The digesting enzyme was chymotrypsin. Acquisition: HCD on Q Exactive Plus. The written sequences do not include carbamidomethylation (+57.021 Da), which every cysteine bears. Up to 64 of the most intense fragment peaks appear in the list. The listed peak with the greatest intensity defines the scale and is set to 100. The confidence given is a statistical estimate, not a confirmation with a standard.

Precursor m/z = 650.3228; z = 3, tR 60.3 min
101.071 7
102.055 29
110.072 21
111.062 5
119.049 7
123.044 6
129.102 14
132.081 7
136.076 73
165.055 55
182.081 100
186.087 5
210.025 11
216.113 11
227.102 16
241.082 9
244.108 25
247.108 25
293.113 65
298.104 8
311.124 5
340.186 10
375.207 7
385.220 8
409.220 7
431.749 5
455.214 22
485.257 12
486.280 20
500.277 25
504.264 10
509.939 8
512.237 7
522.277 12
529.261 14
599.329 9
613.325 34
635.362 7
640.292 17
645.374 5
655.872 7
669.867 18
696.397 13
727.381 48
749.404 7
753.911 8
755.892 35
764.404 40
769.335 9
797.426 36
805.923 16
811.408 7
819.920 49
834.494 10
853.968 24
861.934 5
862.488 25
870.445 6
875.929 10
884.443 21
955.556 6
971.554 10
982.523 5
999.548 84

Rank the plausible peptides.
RVEHINLHPELDGQEY 0.99

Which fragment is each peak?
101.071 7 imm(Q)
102.055 29 imm(E)
110.072 21 imm(H)
111.062 5 unassigned
119.049 7 unassigned
123.044 6 unassigned
129.102 14 unassigned
132.081 7 unassigned
136.076 73 imm(Y)
165.055 55 unassigned
182.081 100 y1
186.087 5 int GQ
210.025 11 unassigned
216.113 11 unassigned
227.102 16 int PE
241.082 9 unassigned
244.108 25 unassigned
247.108 25 unassigned
293.113 65 y2-H2O
298.104 8 unassigned
311.124 5 y2
340.186 10 int PEL
375.207 7 b6(2+)
385.220 8 b3
409.220 7 unassigned
431.749 5 b7(2+)
455.214 22 int PELD
485.257 12 unassigned
486.280 20 unassigned
500.277 25 b8(2+)
504.264 10 b4-H2O
509.939 8 unassigned
512.237 7 int PELDG
522.277 12 b4
529.261 14 unassigned
599.329 9 unassigned
613.325 34 b10(2+)
635.362 7 b5
640.292 17 int PELDGQ
645.374 5 unassigned
655.872 7 unassigned
669.867 18 b11(2+)
696.397 13 unassigned
727.381 48 b12(2+)
749.404 7 b6
753.911 8 unassigned
755.892 35 b13(2+)
764.404 40 unassigned
769.335 9 unassigned
797.426 36 unassigned
805.923 16 unassigned
811.408 7 b14-NH3(2+)
819.920 49 b14(2+)
834.494 10 a7
853.968 24 unassigned
861.934 5 unassigned
862.488 25 b7
870.445 6 unassigned
875.929 10 b15-NH3(2+)
884.443 21 b15(2+)
955.556 6 unassigned
971.554 10 a8
982.523 5 b8-NH3
999.548 84 b8

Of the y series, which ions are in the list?
y1 and y2.

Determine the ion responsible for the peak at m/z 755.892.
m/z: 755.892 | Ion: b13(2+) | Description: the first 13 residues (RVEHINLHPELDG), charge 2+

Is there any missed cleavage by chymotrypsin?
2 left uncut: after L7 and L11.